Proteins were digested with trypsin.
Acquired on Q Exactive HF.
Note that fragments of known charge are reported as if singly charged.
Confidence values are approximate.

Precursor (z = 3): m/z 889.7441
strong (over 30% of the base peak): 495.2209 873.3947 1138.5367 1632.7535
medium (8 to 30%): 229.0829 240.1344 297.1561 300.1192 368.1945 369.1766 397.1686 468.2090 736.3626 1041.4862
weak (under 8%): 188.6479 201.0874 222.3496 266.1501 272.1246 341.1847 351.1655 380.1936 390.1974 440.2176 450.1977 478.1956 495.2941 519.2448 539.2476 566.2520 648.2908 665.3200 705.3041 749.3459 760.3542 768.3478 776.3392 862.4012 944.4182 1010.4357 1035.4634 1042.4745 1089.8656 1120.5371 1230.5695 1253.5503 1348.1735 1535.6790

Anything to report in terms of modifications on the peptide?
Yes; acetylation on the N-terminus.

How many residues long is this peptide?
It has 28 residues.

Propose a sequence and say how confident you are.
  [Acetyl]-ADAPAAEPAQAPPANDPPAPAGEEGGEK (confidence 0.99)

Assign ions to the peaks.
[(201.0874, "a2"), (229.0829, "b2"), (240.1344, "internal APA"), (266.1501, "internal APP"), (272.1246, "a3"), (297.1561, "internal PAQ"), (300.1192, "b3"), (368.1945, "internal PAQA"), (369.1766, "a4"), (380.1936, "internal PPAN"), (390.1974, "y4"), (397.1686, "b4"), (450.1977, "b5-H2O"), (468.2090, "b5"), (495.2209, "internal PPAND"), (519.2448, "y5"), (539.2476, "b6"), (648.2908, "y6"), (705.3041, "y7"), (768.3478, "y16++"), (776.3392, "y8"), (873.3947, "y9"), (944.4182, "y10"), (1035.4634, "b11"), (1041.4862, "y11"), (1120.5371, "y12-H2O"), (1138.5367, "y12"), (1253.5503, "y13"), (1535.6790, "y16"), (1632.7535, "y17")]

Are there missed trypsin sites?
No, none.

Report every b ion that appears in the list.
b2, b3, b4, b5, b6 and b11.